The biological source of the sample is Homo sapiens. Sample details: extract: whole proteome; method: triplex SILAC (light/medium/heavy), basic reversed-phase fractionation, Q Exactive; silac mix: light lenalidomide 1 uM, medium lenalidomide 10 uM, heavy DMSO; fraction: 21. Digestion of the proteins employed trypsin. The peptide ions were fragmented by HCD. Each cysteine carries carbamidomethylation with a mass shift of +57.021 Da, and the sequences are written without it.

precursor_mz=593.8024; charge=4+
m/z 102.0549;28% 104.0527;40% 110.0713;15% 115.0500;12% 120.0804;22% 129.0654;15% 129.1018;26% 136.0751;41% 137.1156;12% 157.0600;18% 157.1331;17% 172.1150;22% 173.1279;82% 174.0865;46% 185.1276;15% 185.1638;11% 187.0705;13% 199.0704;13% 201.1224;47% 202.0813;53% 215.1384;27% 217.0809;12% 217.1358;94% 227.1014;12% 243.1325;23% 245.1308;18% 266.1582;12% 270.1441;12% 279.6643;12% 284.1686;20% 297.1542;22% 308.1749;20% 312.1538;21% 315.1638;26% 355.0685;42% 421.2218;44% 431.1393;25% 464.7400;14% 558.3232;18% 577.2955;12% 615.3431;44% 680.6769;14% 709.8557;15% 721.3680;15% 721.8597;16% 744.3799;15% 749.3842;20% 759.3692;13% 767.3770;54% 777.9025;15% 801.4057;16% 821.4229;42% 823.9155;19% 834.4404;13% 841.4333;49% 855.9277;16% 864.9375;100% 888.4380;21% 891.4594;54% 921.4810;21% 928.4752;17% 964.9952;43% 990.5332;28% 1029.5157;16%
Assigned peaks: y5 (558.3232), y5^2 (279.6643), y6 (615.3431), y6^2 (308.1749), y7 (744.3799), y8 (841.4333), y8^2 (421.2218), y9 (928.4752), y9^2 (464.7400), y13^2 (721.3680), y14^2 (777.9025), y15^2 (821.4229), y16^2 (864.9375), y17^2 (921.4810), y18^2 (964.9952), y19^2 (1029.5157), b2 (202.0813), b3 (315.1638), y1-H2O (129.1018), y16-H2O^2 (855.9277), b3-H2O (297.1542), a2 (174.0865), E immonium (102.0549)
What it could be:
  NSLESISSIDRELSPEGPGKEK - firm, 99%
Formula: C99H166N28O39
Monoisotopic mass: 2371.1867 Da
Precursor error: -2.6 ppm
Matched intensity: 41%
Bond coverage: 13 of 21
Source protein: Protein scribble homolog (SCRIB, Q14160)
Position in protein: 1219-1240
Protein's organism: Homo sapiens
Measured neutral mass: 2371.180 Da
Stretches of unproven order: N1-S2, D10-L13, P18-K22